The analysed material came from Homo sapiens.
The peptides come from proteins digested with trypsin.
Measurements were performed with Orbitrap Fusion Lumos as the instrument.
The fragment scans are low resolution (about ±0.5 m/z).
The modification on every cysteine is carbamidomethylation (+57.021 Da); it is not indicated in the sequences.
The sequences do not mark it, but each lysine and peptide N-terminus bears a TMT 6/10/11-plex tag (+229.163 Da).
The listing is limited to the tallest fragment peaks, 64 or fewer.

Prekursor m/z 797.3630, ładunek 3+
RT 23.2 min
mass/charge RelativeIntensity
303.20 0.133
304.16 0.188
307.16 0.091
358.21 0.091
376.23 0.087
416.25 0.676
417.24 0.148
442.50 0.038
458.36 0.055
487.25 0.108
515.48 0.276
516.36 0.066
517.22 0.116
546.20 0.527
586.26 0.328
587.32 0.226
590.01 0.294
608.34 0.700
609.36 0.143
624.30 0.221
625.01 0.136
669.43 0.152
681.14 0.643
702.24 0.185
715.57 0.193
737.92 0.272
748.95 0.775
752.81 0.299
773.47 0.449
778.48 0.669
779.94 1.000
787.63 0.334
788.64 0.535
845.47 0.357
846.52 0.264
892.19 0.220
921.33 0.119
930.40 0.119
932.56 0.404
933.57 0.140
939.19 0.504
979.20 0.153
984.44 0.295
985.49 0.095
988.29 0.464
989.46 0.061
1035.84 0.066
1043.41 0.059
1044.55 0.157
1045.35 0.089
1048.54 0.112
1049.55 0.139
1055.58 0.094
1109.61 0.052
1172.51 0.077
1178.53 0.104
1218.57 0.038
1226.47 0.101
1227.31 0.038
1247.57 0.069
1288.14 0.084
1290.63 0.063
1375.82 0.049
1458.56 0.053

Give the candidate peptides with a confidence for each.
SSGM[+15.9949]PTDQES[+79.9663]LSSGDAVLQR
Confidence in the match: very likely

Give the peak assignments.
m/z 608.34: b4
m/z 416.25: y3
m/z 681.14: b11-H3PO4(2+)
m/z 939.19: b17-H3PO4(2+)
m/z 988.29: b17(2+)
m/z 773.47: b12(2+)
m/z 932.56: y9
m/z 845.47: y8
m/z 586.26: y5
m/z 590.01: b9(2+)
m/z 515.48: y4
m/z 624.30: b10-H3PO4(2+)
m/z 892.19: y16(2+)
m/z 1044.55: b18(2+)
m/z 979.20: b17-H2O(2+)
m/z 417.24: y3 isotope
m/z 609.36: b4 isotope
m/z 933.57: y9 isotope
m/z 1049.55: b8
m/z 303.20: y2
m/z 921.33: b7
m/z 1178.53: b9
m/z 376.23: a2
m/z 1247.57: b10-H3PO4
m/z 516.36: y4 isotope
m/z 1458.56: b11

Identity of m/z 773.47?
At m/z 773.47: b12(2+), corresponding to the first 12 residues (SSGMPTDQESLS), charge 2+.

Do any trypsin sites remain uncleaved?
Missed sites: 0.